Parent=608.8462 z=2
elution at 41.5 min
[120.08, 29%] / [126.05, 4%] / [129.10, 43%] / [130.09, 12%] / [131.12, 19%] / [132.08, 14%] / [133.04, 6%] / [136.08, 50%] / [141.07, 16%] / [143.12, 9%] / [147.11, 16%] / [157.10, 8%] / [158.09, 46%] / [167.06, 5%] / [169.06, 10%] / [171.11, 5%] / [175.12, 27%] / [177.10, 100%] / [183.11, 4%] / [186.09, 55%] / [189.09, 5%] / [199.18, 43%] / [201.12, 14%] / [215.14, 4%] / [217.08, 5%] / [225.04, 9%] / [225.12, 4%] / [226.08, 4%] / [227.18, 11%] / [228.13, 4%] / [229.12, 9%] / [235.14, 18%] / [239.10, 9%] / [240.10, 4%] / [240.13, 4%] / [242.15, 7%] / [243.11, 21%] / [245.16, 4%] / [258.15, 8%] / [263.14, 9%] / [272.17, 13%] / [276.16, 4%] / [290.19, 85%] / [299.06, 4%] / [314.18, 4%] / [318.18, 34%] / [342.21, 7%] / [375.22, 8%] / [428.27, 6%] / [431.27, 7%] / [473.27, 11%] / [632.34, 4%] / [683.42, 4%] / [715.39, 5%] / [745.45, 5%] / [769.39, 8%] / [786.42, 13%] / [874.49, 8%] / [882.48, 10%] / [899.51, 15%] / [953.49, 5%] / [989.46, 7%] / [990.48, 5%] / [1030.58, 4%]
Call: (+57.02)-FLIATGERPR - 55%
Matched peaks:
y1	175.12
y2	272.17
y3	428.27
y6	715.39
y7	786.42
y8	899.51
b2	318.18
b3	431.27
y1-NH3	158.09
y7-NH3	769.39
y8-NH3	882.48
a1	177.10
a2	290.19
int. LI-CO	199.18
int. LI	227.18
immonium F	120.08

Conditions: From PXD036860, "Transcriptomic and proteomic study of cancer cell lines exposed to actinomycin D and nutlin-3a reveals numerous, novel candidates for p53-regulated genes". The sample material stems from Homo sapiens. Conditions of this sample: strain: A549; time: 48 h; medium: DMEM + 10% FBS 24 h, then serum-free DMEM 24 h. The digest was prepared with trypsin. Precursors were fragmented using HCD; instrument: Q Exactive.